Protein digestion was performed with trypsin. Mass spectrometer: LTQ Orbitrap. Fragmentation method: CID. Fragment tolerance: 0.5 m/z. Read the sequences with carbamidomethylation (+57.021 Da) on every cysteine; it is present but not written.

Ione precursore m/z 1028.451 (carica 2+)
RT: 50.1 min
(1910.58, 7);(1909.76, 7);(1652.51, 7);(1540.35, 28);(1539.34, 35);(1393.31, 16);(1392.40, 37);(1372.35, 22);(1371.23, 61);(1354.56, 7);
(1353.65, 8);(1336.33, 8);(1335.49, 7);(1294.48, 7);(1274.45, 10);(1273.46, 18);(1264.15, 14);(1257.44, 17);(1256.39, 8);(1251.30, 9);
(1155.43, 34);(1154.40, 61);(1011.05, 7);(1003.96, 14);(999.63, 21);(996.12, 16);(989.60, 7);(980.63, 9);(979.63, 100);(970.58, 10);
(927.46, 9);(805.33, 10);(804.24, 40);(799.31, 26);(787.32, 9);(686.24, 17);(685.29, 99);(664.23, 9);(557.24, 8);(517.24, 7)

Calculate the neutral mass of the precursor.
The expression (m/z − 1.00728) × 2 evaluates to 2054.887 Da.

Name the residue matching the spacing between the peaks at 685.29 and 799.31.
Gap: 114.02 | Match: asparagine (N) | Residue mass: 114.04

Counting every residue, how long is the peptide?
Its length is 18 residues.

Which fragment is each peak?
{"y6": 685.29, "y7 +N": 799.31, "y10 +PEE": 1154.40, "y11 +T[Phospho]": 1335.49, "y12 +G": 1392.40, "y13 +F": 1539.34, "y16^2 +SNI": 927.46, "b5": 517.24, "b6 +F": 664.23, "b11": 1257.44, "b12 +N": 1371.23, "b17": 1909.76, "y12-H3PO4": 1294.48, "b8-H3PO4": 804.24, "b12-H3PO4": 1273.46, "prec-H3PO4^2": 979.63, "y6 M+1": 686.24, "b8-H3PO4 M+1": 805.33, "y10 M+1": 1155.43, "b12-H3PO4 M+1": 1274.45, "b12 M+1": 1372.35, "y12 M+1": 1393.31, "y13 M+1": 1540.35, "b17 M+1": 1910.58}

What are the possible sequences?
MASNIFGT[Phospho]PEENPPSWAK
Conf.: almost certain

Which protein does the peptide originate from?
Jupiter microtubule associated homolog 1 (Jpt1, P97825), residues 47 to 64.

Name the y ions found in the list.
y6, y7, y10, y11, y12, y13 and y16.

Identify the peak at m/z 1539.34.
That's y13 at m/z 1539.34, in other words the last 13 residues (FGTPEENPPSWAK), charge 1+.

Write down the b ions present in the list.
b5, b6, b11, b12 and b17.